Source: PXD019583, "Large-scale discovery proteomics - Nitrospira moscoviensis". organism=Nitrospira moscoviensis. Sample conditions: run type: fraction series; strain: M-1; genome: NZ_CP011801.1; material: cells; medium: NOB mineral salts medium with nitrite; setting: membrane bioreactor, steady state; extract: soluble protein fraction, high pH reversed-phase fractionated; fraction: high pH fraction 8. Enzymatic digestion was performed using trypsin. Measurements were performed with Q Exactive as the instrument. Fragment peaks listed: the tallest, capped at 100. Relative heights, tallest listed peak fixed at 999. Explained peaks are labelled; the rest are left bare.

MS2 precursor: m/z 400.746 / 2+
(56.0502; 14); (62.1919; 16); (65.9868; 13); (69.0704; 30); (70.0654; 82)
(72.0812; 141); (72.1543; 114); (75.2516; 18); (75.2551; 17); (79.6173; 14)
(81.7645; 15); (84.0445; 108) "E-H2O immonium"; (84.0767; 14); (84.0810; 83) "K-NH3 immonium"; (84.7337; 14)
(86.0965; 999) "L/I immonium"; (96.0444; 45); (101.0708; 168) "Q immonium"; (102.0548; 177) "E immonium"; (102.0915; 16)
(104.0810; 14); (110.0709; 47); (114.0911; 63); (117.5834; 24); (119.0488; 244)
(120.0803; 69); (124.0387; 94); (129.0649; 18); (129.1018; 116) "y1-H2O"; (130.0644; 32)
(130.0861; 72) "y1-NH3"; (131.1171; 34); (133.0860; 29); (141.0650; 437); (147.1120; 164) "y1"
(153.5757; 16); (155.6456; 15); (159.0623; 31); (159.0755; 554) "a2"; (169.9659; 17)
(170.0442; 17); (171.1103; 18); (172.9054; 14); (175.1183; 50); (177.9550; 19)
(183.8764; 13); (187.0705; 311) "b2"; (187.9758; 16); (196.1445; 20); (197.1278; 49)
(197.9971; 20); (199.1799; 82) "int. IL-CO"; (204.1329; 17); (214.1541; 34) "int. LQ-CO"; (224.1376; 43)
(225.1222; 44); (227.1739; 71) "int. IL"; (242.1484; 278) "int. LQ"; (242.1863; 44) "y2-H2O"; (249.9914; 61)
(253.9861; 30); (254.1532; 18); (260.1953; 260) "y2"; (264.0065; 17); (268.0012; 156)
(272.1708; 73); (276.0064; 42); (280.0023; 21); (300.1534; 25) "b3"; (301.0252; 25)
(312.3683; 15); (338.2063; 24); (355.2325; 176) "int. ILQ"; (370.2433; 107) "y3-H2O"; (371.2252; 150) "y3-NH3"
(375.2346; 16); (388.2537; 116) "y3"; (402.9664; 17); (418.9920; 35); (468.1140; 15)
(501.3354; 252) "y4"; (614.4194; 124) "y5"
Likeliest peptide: GEILQLK
Confidence in the match: 99%
Mods: none; Theoretical neutral mass: 799.4804 Da; Source protein: histidine kinase (NITMOv2_2703, A0A0K2GE31); Residues the ladder does not order: G1-E2